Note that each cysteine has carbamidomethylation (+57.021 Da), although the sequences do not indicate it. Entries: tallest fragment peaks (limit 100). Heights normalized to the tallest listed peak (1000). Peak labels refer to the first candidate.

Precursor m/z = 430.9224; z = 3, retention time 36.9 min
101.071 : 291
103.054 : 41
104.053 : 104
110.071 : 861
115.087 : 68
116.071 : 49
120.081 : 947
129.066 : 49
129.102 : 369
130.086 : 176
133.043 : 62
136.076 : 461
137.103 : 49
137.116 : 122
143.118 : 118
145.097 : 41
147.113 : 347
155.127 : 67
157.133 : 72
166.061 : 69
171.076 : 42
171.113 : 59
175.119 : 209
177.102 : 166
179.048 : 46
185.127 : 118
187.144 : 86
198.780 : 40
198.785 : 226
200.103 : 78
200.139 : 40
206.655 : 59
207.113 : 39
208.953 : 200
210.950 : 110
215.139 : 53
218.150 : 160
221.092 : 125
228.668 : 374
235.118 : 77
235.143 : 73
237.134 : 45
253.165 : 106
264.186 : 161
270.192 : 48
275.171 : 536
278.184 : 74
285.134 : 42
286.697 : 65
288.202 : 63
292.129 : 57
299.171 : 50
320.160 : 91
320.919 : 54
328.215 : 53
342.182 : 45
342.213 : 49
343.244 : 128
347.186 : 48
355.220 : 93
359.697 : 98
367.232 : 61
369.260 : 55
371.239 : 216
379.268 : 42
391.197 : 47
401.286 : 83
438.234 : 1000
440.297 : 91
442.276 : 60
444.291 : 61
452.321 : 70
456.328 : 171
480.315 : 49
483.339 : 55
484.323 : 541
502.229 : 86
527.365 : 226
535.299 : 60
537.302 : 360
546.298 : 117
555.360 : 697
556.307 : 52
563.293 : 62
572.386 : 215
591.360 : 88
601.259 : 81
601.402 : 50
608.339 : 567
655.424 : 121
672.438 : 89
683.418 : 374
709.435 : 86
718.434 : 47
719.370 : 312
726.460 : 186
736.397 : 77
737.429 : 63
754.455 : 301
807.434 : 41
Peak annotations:
| m/z | ion |
|---|---|
| 147.113 | y1+ +K |
| 218.150 | y2+ +A |
| 275.171 | y3+ +G |
| 438.234 | y4+ +Y |
| 537.302 | y5+ +V |
| 608.339 | y6+ +A |
| 736.397 | y7+ +Q |
| 807.434 | y8+ +A |
| 270.192 | b2+ +IR |
| 371.239 | b3+ +T |
| 484.323 | b4+ +I |
| 555.360 | b5+ +A |
| 278.184 | b5++ |
| 683.418 | b6+ +Q |
| 342.213 | b6++ |
| 754.455 | b7+ +A |
| 129.102 | y1-H2O+ |
| 130.086 | y1-NH3+ |
| 200.139 | y2-H2O+ |
| 719.370 | y7-NH3+ |
| 253.165 | b2-NH3+ |
| 737.429 | b7-NH3+ |
| 343.244 | a3+ |
| 456.328 | a4+ |
| 527.365 | a5+ |
| 655.424 | a6+ |
| 726.460 | a7+ |
| 129.066 | internal GA |
| 143.118 | internal AV-CO |
| 157.133 | internal IA-CO |
| 171.113 | internal AV |
| 185.127 | internal IA |
| 187.144 | internal TI-CO |
| 200.103 | internal AQ |
| 215.139 | internal TI |
| 221.092 | internal YG |
| 292.129 | internal YGA |
| 299.171 | internal QAV |
| 320.160 | internal VYG |
| 391.197 | internal AVYG |
| 442.276 | internal RTIA |
| 101.071 | immonium Q |
| 136.076 | immonium Y |
Call: IRTIAQAVYGAK - near certain, 99%
Molecular formula: C58H99N17O16; Theoretical neutral mass: 1289.7456 Da; Precursor error: -0.2 ppm; Cleavages seen: 10 of 11; From protein: Monofunctional C1-tetrahydrofolate synthase, mitochondrial (MTHFD1L, Q6UB35); Location: 869-880; Species: Homo sapiens; Precursor neutral mass: 1289.745 Da; Order not fixed by the main ion series: I1-R2

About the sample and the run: The sample comes from Homo sapiens. Recorded for this sample: strain: HEK293; material: cells; method: SILAC labelling; fraction: 13. The peptides result from digestion with trypsin. Fragmentation technique: HCD.